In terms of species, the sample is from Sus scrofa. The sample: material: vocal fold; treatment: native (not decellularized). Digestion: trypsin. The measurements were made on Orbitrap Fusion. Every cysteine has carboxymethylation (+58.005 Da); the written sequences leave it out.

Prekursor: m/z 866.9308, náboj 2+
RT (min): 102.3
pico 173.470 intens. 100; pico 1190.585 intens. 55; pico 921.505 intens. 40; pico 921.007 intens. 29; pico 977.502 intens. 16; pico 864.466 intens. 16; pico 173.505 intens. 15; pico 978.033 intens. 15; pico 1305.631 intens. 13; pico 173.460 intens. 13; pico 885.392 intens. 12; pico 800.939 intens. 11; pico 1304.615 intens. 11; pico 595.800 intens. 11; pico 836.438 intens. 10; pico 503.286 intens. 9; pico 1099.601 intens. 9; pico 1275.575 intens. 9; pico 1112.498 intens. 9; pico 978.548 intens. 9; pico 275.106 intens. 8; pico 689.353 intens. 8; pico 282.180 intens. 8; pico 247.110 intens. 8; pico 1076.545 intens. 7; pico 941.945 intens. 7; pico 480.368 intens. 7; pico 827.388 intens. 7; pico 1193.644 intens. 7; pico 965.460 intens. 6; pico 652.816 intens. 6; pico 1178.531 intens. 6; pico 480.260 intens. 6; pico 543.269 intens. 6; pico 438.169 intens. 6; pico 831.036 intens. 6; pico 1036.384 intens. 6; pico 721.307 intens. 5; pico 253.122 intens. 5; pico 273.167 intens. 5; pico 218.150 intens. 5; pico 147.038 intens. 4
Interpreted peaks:
- y2, 218.150
- b3-H2O, 282.180
- y5, 503.286
- b5, 543.269
- y10(2+), 595.800
- y11(2+), 652.816
- y6, 689.353
- y7, 836.438
- y8, 965.460
- y10, 1190.585
- y11, 1304.615
Proposed peptides:
* LSVENPQEFWGDIAK (99%)
Modifications: none | Molecular formula: C79H117N19O25 | Theoretical neutral mass: 1731.8468 Da | Precursor error: +0.1 ppm | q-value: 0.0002 | Residues whose order the peaks leave open: L1-E4, P6-Q7, G11-I13, A14-K15